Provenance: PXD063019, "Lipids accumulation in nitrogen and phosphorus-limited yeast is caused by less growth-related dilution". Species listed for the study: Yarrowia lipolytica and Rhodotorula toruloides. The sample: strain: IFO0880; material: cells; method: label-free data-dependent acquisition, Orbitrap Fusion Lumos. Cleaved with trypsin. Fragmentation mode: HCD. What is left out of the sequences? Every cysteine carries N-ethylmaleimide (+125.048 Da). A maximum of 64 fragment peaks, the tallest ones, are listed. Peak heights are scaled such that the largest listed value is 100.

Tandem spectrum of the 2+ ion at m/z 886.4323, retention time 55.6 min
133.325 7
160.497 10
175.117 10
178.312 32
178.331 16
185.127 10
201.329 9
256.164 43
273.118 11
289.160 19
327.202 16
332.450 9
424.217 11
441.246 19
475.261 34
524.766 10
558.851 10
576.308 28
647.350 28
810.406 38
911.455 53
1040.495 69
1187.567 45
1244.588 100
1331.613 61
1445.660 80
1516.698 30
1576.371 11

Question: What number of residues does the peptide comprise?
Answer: Number of residues: 18.

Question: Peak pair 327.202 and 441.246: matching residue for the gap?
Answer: That is a gap of 114.044, so it matches asparagine (N) (residue mass 114.043).

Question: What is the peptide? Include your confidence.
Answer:
1. AALANSGFETYATSVGGR	very high

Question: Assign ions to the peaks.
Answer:
175.117 → y1
289.160 → y3
475.261 → y5
576.308 → y6
647.350 → y7
810.406 → y8
911.455 → y9
1040.495 → y10
1187.567 → y11
1244.588 → y12
1331.613 → y13
1445.660 → y14
1516.698 → y15
256.164 → b3
327.202 → b4
441.246 → b5
424.217 → b5-NH3
185.127 → int AL
273.118 → int ANS

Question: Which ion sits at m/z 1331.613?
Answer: m/z 1331.613 represents y13, namely the last 13 residues (SGFETYATSVGGR), charge 1+.

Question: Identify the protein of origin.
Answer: Cystathionine beta-lyase (FGENESH: predicted gene_1.343, A0A0K3C736, Rhodotorula toruloides), residues 827 to 844 (other genes whose proteins hold it: 2).

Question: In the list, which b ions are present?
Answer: b3, b4 and b5.

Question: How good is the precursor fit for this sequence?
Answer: A theoretical m/z of 886.4341 puts the error at -2.0 ppm.